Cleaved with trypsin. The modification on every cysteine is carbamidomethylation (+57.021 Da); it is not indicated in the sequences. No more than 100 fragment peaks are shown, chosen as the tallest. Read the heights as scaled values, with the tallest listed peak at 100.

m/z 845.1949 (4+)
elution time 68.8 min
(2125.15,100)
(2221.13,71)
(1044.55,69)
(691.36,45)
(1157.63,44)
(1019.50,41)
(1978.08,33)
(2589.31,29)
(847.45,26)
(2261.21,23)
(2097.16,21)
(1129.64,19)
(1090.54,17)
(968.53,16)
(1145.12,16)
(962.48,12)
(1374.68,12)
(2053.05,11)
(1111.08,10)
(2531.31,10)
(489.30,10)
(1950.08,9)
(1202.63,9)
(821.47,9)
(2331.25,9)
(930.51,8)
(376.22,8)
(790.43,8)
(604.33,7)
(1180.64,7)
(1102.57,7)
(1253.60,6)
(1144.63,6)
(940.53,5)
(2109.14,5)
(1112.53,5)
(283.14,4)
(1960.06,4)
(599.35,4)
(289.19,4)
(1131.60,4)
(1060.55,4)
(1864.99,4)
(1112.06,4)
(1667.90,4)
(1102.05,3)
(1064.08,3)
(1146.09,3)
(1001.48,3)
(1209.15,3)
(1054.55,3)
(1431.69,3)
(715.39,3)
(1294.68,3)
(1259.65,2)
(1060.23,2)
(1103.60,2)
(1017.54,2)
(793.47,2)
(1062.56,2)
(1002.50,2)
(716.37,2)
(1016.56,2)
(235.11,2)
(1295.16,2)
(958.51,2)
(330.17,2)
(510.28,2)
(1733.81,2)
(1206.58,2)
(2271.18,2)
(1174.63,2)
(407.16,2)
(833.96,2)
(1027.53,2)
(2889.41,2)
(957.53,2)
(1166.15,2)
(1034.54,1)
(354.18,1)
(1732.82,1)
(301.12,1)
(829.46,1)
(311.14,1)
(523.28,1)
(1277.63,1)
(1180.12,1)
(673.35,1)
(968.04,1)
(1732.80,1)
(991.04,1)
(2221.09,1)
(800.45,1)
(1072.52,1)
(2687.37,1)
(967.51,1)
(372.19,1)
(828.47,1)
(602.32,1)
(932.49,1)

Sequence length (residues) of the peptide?
Residue count: 32.

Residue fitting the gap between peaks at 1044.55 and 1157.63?
Observed 113.08, residue mass 113.08, matched to leucine or isoleucine (L/I).

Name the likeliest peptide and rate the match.
  SLEIRPYANLPAGQRPTLFYAGDGVSDLSAAK | 0.99

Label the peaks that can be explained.
internal YA 235.11; y3 289.19; internal AGDG 301.12; internal FY 311.14; b3 330.17; internal PAGQ 354.18; y4 376.22; internal YAGD 407.16; y5 489.30; internal PAGQR 510.28; b5 599.35; y6 604.33; y7-H2O 673.35; y7 691.36; y8 790.43; b15^2 833.96; y9 847.45; b8 930.51; y10 962.48; y11-H2O 1001.48; a9 1016.56; y11 1019.50; b9-NH3 1027.53; b9 1044.55; y21^2 1062.56; y12-H2O 1072.52; y12 1090.54; y22-H2O^2 1102.05; y22-NH3^2 1102.57; y22^2 1111.08; a10 1129.64; b10 1157.63; b21^2 1180.12; y13 1253.60; b24^2 1294.68; b17 1864.99; a18 1950.08; b18-H2O 1960.06; b18 1978.08; y20 2053.05; a19 2097.16; b19 2125.15; y22 2221.13; b20-NH3 2271.18; b23 2531.31; b25 2687.37; b27 2889.41

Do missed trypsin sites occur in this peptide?
No missed cleavages.